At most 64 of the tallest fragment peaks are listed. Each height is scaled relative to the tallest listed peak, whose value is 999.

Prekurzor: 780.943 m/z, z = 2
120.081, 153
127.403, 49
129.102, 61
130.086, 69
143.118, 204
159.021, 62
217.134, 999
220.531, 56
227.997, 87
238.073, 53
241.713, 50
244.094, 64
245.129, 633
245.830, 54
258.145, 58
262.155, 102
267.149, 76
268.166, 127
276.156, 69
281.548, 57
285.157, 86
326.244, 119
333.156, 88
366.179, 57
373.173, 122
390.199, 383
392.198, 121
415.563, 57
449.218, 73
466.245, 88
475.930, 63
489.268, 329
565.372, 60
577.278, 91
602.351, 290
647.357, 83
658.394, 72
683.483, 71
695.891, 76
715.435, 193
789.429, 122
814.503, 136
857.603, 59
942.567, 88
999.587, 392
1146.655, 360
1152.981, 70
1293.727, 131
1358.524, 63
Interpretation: GLPFFGQVLLVNEK
Estimated confidence: 99%
PTMs: none
Theoretical neutral mass: 1559.8712 Da
Bonds covered: 11 of 13
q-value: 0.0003
Precursor neutral mass: 1559.871 Da
Residues whose order the peaks leave open: G1-L2, E13-K14
Assigned peaks:
* 120.081 = Imm-F
* 129.102 = y1-H2O
* 130.086 = y1-NH3
* 143.118 = a2
* 217.134 = int(PF-CO)
* 244.094 = int(NE)
* 245.129 = int(PF)
* 258.145 = y2-H2O
* 268.166 = b3
* 276.156 = y2
* 285.157 = int(GQV)
* 326.244 = int(VLL)
* 333.156 = int(FGQ)
* 373.173 = y3-NH3
* 390.199 = y3
* 392.198 = int(PFF)
* 449.218 = int(PFFG)
* 489.268 = y4
* 577.278 = int(PFFGQ)
* 602.351 = y5
* 695.891 = y12++
* 715.435 = y6
* 814.503 = y7
* 942.567 = y8
* 999.587 = y9
* 1146.655 = y10
* 1293.727 = y11

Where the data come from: The peptides come from proteins digested with trypsin. Instrument of acquisition: Q Exactive.